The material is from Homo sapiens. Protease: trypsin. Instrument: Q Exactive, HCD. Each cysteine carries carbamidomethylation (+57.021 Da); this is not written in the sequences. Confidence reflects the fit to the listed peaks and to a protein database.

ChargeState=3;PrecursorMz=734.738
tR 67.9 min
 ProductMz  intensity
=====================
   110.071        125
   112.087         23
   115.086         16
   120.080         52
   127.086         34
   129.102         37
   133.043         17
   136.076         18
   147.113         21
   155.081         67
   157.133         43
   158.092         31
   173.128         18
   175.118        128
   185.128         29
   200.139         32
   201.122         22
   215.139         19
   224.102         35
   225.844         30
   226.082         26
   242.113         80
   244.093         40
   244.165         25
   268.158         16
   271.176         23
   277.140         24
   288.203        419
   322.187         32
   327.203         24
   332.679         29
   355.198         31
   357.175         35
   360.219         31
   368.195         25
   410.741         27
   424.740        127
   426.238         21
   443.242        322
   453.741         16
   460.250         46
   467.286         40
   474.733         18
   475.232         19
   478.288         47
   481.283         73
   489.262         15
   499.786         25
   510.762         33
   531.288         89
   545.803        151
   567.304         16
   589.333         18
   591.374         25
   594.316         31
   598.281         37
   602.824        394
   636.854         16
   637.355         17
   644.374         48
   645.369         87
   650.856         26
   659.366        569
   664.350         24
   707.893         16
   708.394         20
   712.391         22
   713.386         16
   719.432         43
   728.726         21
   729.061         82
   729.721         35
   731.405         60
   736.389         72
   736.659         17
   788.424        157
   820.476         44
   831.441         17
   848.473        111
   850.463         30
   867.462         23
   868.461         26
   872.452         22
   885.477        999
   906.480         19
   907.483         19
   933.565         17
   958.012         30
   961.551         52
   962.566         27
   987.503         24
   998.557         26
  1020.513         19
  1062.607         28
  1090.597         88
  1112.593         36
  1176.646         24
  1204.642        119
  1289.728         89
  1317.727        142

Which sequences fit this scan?
1) IAHRIQELENLPGSLAGDLR (99%)

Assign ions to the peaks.
H immonium: 110.071
R-NH3 immonium: 112.087
int(PG-CO): 127.086
int(PG): 155.081
a2+: 157.133
y1-NH3+: 158.092
int(SL-CO): 173.128
y1+: 175.118
b2+: 185.128
int(SL): 201.122
int(PGS-H2O): 224.102
int(EN-H2O): 226.082
int(PGS): 242.113
int(EN): 244.093
y2-NH3+: 271.176
y2+: 288.203
b3+: 322.187
int(LPGS): 355.198
int(LEN): 357.175
b6++: 360.219
b7++: 424.740
y9++: 443.242
y4+: 460.250
b4+: 478.288
b8++: 481.283
y10++: 499.786
y5+: 531.288
b9++: 545.803
b5+: 591.374
b10-NH3++: 594.316
b10++: 602.824
y6+: 644.374
b11-NH3++: 650.856
b11++: 659.366
b12++: 707.893
b12++ M+1: 708.394
y7-H2O+: 713.386
b6+: 719.432
precursor-H2O+++: 728.726
precursor-NH3+++: 729.061
y7+: 731.405
y8+: 788.424
a7+: 820.476
b7-NH3+: 831.441
b7+: 848.473
y9-H2O+: 867.462
y9+: 885.477
a8+: 933.565
b18++: 958.012
b8+: 961.551
y10+: 998.557
a9+: 1062.607
b9+: 1090.597
a10+: 1176.646
b10+: 1204.642
a11+: 1289.728
b11+: 1317.727

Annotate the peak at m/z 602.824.
It is b10++ at m/z 602.824: the first 10 residues (IAHRIQELEN), charge 2+.

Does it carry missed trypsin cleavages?
1 missed, following R4.

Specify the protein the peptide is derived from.
SWI/SNF-related matrix-associated actin-dependent regulator of chromatin subfamily A member 4 (SMARCA4, P51532), residues 378 to 397.